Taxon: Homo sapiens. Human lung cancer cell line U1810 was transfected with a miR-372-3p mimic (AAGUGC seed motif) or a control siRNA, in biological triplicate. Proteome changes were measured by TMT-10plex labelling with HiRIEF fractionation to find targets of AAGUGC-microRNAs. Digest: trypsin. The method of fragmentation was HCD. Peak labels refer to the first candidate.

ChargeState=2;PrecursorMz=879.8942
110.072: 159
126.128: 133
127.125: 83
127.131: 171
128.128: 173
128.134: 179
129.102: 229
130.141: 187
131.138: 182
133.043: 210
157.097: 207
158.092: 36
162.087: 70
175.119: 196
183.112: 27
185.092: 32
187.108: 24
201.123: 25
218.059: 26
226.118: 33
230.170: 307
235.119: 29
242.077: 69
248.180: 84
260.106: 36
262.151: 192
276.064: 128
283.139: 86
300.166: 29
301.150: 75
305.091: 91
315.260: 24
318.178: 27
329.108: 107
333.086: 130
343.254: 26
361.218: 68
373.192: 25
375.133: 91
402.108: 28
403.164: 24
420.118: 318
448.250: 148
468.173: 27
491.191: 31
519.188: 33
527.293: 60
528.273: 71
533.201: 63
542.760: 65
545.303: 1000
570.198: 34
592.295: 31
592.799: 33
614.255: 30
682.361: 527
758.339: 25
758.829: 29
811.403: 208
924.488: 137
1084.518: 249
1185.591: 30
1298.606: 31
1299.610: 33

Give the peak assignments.
175.119 y1
262.151 y2
361.218 y3
448.250 y4
545.303 y5
682.361 y6
811.403 y7
924.488 y8
1084.518 y9
542.760 y9 2+
592.295 y10 2+
1298.606 y11
758.339 y13 2+
157.097 b1
301.150 b3
158.092 y1-NH3
527.293 y5-H2O
528.273 y5-NH3
226.118 b2-H2O
283.139 b3-H2O
129.102 a1
185.092 int PS
187.108 int SV
218.059 int GC(+57.02)
235.119 int HP
260.106 int VC(+57.02)
276.064 int C(+57.02)D
305.091 int SGC(+57.02)
333.086 int GC(+57.02)D
373.192 int VC(+57.02)L
375.133 int C(+57.02)DV
403.164 int C(+57.02)LE
420.118 int SGC(+57.02)D
110.072 Imm-H
133.043 Imm-C(cam)
592.799 y10 2+ isotope
1299.610 y11 isotope

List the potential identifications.
1. (+43.01)-LSGC(+57.02)DVC(+57.02)LEHPSVSR	confident, 99%

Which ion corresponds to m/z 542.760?
The signal at m/z 542.760 is annotated y9 2+: the last 9 residues (CLEHPSVSR), charge 2+.

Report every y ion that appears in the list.
y1, y2, y3, y4, y5, y6, y7, y8, y9, y10, y11 and y13.

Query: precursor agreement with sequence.
theoretical_mz=879.8985; error=-4.9 ppm.

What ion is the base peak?
For m/z 545.303, the assignment is y5: the last 5 residues (PSVSR), charge 1+.